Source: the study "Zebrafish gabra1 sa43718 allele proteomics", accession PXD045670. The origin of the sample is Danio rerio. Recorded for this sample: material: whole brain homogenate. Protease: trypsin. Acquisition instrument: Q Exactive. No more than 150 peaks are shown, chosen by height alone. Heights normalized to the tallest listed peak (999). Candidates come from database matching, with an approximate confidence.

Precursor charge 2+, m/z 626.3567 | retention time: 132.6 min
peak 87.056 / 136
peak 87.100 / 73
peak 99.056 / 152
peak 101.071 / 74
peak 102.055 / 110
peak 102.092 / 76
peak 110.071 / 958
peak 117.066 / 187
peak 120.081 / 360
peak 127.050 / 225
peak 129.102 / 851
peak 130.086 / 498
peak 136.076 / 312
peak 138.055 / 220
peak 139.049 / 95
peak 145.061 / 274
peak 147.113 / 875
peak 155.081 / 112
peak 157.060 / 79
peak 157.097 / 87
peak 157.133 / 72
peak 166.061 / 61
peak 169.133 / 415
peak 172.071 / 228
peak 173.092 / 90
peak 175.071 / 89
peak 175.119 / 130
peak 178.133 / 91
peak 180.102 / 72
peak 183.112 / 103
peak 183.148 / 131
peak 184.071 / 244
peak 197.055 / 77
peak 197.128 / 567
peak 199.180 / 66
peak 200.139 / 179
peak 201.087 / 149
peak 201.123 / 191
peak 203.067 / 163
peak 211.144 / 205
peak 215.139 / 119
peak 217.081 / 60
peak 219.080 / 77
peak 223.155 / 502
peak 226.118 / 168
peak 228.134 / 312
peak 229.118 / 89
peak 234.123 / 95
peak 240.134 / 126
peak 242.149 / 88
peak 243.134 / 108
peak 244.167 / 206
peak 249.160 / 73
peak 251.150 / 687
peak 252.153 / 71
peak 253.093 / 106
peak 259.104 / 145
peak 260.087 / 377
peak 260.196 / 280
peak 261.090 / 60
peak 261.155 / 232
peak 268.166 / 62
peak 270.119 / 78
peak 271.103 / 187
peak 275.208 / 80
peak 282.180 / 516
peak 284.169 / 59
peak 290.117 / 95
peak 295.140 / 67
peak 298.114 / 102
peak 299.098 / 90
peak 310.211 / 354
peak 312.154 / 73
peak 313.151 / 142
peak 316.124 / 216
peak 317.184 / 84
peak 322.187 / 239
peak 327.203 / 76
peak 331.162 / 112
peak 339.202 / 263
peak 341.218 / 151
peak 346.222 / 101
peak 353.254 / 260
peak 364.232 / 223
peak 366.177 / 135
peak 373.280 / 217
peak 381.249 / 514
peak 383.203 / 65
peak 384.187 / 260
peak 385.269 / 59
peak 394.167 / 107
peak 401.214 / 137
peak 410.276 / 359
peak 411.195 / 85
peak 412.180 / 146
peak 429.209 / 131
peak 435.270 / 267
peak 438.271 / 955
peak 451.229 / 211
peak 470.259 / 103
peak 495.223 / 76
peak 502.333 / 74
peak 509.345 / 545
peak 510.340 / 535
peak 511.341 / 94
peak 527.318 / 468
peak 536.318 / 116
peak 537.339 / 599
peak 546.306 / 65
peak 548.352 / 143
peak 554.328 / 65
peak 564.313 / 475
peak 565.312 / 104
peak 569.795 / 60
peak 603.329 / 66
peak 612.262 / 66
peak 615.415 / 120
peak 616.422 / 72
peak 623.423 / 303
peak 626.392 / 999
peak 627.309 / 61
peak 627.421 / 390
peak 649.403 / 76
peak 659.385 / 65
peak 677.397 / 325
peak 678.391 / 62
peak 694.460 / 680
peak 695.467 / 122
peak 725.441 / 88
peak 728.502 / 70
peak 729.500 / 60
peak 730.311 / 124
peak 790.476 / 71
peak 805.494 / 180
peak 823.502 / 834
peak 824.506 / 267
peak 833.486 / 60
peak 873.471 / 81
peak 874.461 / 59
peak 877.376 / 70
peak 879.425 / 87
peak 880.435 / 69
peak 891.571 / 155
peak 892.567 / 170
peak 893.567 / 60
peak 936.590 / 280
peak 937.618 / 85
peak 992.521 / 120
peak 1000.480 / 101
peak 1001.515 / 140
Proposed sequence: GSGNLEAIHLIK, 99%
Modified residues: none
Formula: C55H94N16O17
Monoisotopic mass: 1250.6983 Da
Error: +0.4 ppm
Source protein: T-complex protein 1 subunit beta (cct2, Q6PBW6)
Protein positions: 192-203
Order not shown by the fragments: G1-S2, G3-N4
Matched peaks: 110.071: Imm-H; 147.113: y1; 129.102: y1-H2O; 823.502: y7; 694.460: y6; 510.340: y4; 130.086: y1-NH3; 623.423: y5; 260.196: y2; 936.590: y8; 145.061: b2; 435.270: int AIHL; 824.506: y7 13C; 184.071: b3-H2O; 322.187: int AIH; 127.050: b2-H2O; 364.232: int IHL; 373.280: y3; 316.124: b4; 451.229: int EAIH; 117.066: a2; 805.494: y7-H2O; 412.180: b5-NH3; 259.104: int SGN; 401.214: a5; 87.056: Imm-N; 429.209: b5; 695.467: y6 13C; 992.521: b10; 102.055: Imm-E; 298.114: b4-H2O; 511.341: y4 13C; 299.098: b4-NH3; 879.425: b9; 411.195: b5-H2O; 880.435: b9 13C; 612.262: b7-NH3; 554.328: y10++